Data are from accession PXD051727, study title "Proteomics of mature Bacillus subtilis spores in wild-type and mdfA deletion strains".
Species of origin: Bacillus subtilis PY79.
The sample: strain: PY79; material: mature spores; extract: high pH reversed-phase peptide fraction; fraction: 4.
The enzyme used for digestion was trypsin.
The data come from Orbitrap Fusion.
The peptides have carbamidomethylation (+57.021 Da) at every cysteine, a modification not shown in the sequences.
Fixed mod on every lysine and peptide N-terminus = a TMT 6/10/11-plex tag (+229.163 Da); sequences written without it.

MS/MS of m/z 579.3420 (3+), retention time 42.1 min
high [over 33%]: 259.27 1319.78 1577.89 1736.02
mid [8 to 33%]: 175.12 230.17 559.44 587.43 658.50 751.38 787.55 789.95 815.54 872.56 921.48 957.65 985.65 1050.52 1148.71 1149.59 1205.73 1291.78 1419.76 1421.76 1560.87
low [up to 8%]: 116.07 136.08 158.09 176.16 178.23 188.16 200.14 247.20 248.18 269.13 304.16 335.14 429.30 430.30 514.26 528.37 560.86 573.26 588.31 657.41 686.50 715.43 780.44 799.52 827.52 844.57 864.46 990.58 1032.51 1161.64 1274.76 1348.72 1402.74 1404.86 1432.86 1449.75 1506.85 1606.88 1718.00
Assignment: KVEGIYGNIER, 99%
Modified residues: only the fixed ones
Calculated mass: 1735.0034 Da
Backbone bonds with an ion: 10 of 10
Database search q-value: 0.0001
Observed mass: 1735.004 Da
Order taken from the database: none
Assignments: 136.08 = immonium Y, 158.09 = y1-NH3, 175.12 = y1, 230.17 = tag ion, 304.16 = y2, 335.14 = int(YGN), 514.26 = y4-NH3, 559.44 = a1, 587.43 = b1, 588.31 = y5, 658.50 = a2, 686.50 = b2, 751.38 = y6, 787.55 = a3, 815.54 = b3, 844.57 = a4, 864.46 = y7, 872.56 = b4, 921.48 = y8, 957.65 = a5, 985.65 = b5, 1032.51 = y9-H2O, 1050.52 = y9, 1148.71 = b6, 1149.59 = y10, 1205.73 = b7, 1291.78 = a8, 1319.78 = b8, 1404.86 = a9, 1432.86 = b9, 1736.02 = parent